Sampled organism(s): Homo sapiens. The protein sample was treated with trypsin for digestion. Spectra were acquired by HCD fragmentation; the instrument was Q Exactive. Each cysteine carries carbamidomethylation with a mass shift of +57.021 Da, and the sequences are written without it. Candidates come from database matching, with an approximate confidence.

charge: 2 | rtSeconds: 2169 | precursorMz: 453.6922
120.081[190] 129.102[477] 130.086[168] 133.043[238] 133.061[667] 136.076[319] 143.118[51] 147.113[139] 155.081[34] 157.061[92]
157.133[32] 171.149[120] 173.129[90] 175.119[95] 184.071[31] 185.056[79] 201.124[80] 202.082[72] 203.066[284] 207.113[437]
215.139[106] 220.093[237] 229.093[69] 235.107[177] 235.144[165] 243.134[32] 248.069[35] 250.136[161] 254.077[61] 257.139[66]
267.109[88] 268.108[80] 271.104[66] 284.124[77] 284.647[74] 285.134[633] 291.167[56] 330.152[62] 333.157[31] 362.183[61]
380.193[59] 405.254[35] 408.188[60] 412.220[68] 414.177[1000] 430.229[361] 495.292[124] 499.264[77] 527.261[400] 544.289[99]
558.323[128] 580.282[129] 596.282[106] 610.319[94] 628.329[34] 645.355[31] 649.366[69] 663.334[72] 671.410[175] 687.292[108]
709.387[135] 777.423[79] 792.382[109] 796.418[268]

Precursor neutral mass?
905.370 Da; that is (m/z − 1.00728) times 2.

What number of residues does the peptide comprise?
7 residues in total.

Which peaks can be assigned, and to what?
{"immonium F": 120.08, "immonium C(cam)": 133.04, "y1": 133.06, "y2-H2O": 202.08, "y2-NH3": 203.07, "y2": 220.09, "a2": 257.14, "b2": 285.13, "HEI-H2O internal": 362.18, "HEI internal": 380.19, "b3": 414.18, "a4": 499.26, "b4": 527.26, "b5": 687.29}

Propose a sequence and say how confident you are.
FHEICSN (confidence 0.95)